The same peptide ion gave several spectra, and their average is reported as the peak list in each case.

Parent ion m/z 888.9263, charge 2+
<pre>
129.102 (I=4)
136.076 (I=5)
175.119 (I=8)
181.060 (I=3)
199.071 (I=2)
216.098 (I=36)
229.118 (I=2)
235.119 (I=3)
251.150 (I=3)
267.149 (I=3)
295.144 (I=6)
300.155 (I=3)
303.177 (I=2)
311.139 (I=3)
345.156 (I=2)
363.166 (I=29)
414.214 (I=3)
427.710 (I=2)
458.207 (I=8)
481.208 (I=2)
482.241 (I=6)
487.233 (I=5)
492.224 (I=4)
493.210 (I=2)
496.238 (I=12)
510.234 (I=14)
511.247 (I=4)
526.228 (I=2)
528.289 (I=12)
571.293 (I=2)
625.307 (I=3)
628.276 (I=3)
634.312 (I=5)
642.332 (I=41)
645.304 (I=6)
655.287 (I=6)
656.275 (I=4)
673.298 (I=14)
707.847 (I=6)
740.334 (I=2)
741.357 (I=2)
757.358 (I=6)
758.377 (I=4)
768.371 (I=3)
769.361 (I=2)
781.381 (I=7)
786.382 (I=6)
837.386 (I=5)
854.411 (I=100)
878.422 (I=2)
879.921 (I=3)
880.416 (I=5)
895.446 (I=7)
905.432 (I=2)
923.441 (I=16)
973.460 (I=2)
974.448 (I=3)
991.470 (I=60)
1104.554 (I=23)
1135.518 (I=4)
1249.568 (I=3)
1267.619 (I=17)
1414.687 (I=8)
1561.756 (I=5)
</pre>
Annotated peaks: 175.119 y1, 303.177 y2, 528.289 y4, 642.332 y5, 757.358 y6, 854.411 y7, 427.710 y7^2, 991.470 y8, 496.238 y8^2, 1104.554 y9, 1267.619 y10, 634.312 y10^2, 1414.687 y11, 707.847 y11^2, 1561.756 y12, 781.381 y12^2, 216.098 b2, 363.166 b3, 510.234 b4, 673.298 b5, 786.382 b6, 923.441 b7, 1135.518 b9, 1249.568 b10, 414.214 y3-NH3, 740.334 y6-NH3, 837.386 y7-NH3, 973.460 y8-H2O, 974.448 y8-NH3, 487.233 y8-H2O^2, 199.071 b2-NH3, 345.156 b3-H2O, 492.224 b4-H2O, 493.210 b4-NH3, 655.287 b5-H2O, 656.275 b5-NH3, 768.371 b6-H2O, 769.361 b6-NH3, 905.432 b7-H2O, 482.241 a4, 645.304 a5, 758.377 a6, 895.446 a7, 879.921 precursor-H2O^2, 880.416 precursor-NH3^2, 235.119 int(HP), 251.150 int(IH), 267.149 int(FF-CO), 295.144 int(FF), 311.139 int(FY), 458.207 int(FFY), 571.293 int(FFYI), 136.076 immonium Y, 511.247 b4 iso1
Leading candidate: SQFFYIHPDNPQQR (0.99)
Calculated mass: 1775.8380 Da
Cleavages seen: 11 of 13
Protein match: Uncharacterized protein YciO (yciO, P0AFR4)
Location: 2-15
Protein's organism: Escherichia coli
Order not shown by the fragments: S1-Q2, P11-Q12

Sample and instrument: Species sampled: Escherichia coli. Which fragmentation method? HCD.